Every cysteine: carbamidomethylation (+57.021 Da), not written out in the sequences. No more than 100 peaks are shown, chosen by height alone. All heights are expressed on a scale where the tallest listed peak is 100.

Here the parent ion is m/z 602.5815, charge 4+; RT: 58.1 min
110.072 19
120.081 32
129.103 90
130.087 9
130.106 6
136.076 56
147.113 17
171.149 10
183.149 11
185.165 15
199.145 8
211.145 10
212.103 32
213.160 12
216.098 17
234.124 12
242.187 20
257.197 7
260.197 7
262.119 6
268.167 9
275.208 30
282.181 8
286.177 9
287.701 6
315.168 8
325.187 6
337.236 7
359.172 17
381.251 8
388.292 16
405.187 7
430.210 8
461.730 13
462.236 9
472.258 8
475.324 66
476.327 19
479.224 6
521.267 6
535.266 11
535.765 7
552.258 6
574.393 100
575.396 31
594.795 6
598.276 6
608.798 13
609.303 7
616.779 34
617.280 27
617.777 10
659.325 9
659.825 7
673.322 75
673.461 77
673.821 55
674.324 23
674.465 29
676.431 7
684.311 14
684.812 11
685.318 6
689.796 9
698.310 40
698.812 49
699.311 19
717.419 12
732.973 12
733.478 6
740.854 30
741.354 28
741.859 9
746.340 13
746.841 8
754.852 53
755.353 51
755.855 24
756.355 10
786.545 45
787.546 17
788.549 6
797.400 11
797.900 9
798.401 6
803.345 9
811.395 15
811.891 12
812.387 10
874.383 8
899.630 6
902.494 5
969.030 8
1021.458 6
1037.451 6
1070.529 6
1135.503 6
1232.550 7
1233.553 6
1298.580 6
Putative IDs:
1) LPNFAGGQHFFEYLLVVSLKK	98%
Modifications: none; Monoisotopic mass: 2406.3100 Da; Bond coverage: 15 of 20; Protein's organism: Homo sapiens; Residues whose order the peaks leave open: L1-P2, A5-H9
Labelled peaks:
147.113 y1
275.208 y2
388.292 y3
475.324 y4
574.393 y5
287.701 y5 2+
673.461 y6
337.236 y6 2+
786.545 y7
899.630 y8
211.145 b2
325.187 b3
472.258 b4
461.730 b9 2+
535.266 b10 2+
608.798 b11 2+
673.322 b12 2+
754.852 b13 2+
811.395 b14 2+
129.103 y1-H2O
130.087 y1-NH3
257.197 y2-H2O
746.340 b13-NH3 2+
183.149 a2
171.149 int(VV-CO)
185.165 int(LV-CO)
199.145 int(VV)
212.103 int(PN)
213.160 int(LV)
234.124 int(NF-CO)
242.187 int(LK)
262.119 int(NF)
268.167 int(VVS-H2O)
286.177 int(VVS)
359.172 int(PNF)
430.210 int(PNFA)
110.072 imm H
120.081 imm F
136.076 imm Y
130.106 y1-H2O 13C
462.236 b9 2+ 13C
476.327 y4 13C
535.765 b10 2+ 13C
575.396 y5 13C
609.303 b11 2+ 13C
673.821 b12 2+ 13C
674.324 b12 2+ 13C2
674.465 y6 13C
746.841 b13-NH3 2+ 13C
755.353 b13 2+ 13C
755.855 b13 2+ 13C2
756.355 b13 2+ 13C3
787.546 y7 13C
788.549 y7 13C2
811.891 b14 2+ 13C
812.387 b14 2+ 13C2

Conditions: Material from Homo sapiens was analysed. These are HCD spectra.